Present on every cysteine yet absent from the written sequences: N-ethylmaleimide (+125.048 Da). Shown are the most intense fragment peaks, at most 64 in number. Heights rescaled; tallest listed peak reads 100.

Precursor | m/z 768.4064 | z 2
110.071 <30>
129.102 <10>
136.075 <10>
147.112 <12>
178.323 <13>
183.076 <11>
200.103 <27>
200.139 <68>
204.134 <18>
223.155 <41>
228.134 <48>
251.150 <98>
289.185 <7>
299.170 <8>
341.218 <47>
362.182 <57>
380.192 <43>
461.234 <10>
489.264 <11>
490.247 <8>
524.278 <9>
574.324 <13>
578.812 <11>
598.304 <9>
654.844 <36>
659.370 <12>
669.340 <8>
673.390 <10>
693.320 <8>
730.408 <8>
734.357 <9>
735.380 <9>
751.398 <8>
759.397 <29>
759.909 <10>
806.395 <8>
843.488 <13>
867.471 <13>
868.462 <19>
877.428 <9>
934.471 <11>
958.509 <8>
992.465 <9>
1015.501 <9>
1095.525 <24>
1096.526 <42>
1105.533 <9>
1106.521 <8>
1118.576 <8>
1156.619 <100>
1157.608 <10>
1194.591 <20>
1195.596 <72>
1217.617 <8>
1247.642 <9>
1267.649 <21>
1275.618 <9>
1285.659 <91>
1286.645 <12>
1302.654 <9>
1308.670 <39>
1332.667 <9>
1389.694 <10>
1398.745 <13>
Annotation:
ion	m/z
y1	147.11
y3	289.19
y5	489.26
y7	659.37
y8	730.41
y9	843.49
y10	958.51
y12	1156.62
y12²⁺	578.81
y13	1285.66
y14	1398.75
b2	251.15
b3	380.19
b6	693.32
b7	806.40
b8	877.43
b9	934.47
b10²⁺	524.28
b11	1118.58
b14	1389.69
y1-H2O	129.10
y2-H2O	200.14
y13-H2O	1267.65
b3-H2O	362.18
a2	223.16
precursor-H2O²⁺	759.40
imm. H	110.07
Best hit: HLEPTDLAGLAEAAK
Estimated confidence: 99%
Precursor mass error: -0.6 ppm
Matched intensity: 54%
Backbone bonds with an ion: 12 of 14
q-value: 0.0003
Neutral mass: 1534.798 Da
Stretches of unproven order: P4-T5

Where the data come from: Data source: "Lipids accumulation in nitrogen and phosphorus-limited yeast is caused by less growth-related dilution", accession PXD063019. Organisms in this study: Yarrowia lipolytica and Rhodotorula toruloides. Recorded for this sample: strain: IFO0880; material: cells; method: label-free data-dependent acquisition, Orbitrap Fusion Lumos. Digestion protease: trypsin. How were the ions fragmented? By HCD.